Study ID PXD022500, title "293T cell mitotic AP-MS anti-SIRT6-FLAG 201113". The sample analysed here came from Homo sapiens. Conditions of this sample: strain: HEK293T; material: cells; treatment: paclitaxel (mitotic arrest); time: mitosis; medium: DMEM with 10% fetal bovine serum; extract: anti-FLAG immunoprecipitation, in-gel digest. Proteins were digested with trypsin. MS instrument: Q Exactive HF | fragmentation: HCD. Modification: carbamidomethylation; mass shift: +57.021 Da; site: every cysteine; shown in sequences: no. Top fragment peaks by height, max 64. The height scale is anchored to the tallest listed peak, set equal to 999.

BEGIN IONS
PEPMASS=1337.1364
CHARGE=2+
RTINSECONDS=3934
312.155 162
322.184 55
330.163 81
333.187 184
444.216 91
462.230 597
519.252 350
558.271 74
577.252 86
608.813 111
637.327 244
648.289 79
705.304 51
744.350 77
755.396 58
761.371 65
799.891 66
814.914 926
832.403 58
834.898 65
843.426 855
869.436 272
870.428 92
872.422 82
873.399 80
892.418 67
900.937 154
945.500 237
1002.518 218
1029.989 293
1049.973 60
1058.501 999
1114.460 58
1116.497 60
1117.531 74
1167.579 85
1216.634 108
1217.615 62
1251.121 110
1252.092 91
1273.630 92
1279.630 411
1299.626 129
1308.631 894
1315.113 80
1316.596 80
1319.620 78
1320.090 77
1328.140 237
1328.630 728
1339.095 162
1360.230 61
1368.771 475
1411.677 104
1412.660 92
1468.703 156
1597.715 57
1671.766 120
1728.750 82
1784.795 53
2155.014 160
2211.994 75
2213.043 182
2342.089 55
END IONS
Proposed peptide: no confident match